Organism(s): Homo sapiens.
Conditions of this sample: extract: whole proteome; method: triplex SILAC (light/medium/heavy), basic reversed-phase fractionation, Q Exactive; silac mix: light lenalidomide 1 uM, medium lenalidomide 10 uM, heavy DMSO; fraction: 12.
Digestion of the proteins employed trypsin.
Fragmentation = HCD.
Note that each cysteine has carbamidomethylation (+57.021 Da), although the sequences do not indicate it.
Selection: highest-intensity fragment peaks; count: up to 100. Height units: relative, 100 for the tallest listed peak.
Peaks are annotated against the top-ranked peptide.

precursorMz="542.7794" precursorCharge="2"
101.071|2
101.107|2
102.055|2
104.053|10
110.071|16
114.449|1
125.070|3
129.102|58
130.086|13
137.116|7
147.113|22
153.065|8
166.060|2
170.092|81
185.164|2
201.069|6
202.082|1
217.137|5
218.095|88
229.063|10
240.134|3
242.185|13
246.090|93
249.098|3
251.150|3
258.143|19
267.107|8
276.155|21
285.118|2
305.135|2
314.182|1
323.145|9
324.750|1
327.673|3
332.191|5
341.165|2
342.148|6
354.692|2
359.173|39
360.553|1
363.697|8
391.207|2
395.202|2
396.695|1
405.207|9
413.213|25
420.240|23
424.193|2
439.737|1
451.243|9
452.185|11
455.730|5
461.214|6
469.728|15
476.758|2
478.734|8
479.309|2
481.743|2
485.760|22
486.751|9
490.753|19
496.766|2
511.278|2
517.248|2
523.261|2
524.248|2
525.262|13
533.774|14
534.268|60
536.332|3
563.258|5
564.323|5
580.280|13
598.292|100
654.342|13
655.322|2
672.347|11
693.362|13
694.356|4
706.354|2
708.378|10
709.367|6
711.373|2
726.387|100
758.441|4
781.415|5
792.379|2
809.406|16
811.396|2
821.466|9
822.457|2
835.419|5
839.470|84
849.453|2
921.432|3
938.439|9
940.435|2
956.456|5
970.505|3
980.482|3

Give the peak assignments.
y1	147.113
y2	276.155
y3	413.213
y5	598.292
y6	726.387
y6 2+	363.697
y7	839.470
y7 2+	420.240
y8	970.505
y8 2+	485.760
b2	246.090
b3	359.173
b6	672.347
b7	809.406
b7 2+	405.207
b8	938.439
b8 2+	469.728
y1-H2O	129.102
y1-NH3	130.086
y2-H2O	258.143
y3-H2O	395.202
y4-H2O	523.261
y4-NH3	524.248
y5-H2O	580.280
y6-H2O	708.378
y6-NH3	709.367
y6-H2O 2+	354.692
y7-H2O	821.466
y8-H2O 2+	476.758
b2-NH3	229.063
b3-H2O	341.165
b3-NH3	342.148
b6-H2O	654.342
b6-NH3	655.322
b6-H2O 2+	327.673
b7-NH3	792.379
b7-NH3 2+	396.695
b8-NH3 2+	461.214
a2	218.095
a7	781.415
parent-H2O 2+	533.774
parent-NH3 2+	534.268
int. LK	242.185
int. HE-H2O	249.098
int. HE	267.107
int. KGQ	314.182
int. GQH	323.145
int. GQHE	452.185
Q immonium	101.071
K immonium	101.107
E immonium	102.055
M immonium	104.053
H immonium	110.071

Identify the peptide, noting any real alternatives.
1. NMLKGQHEK, 0.99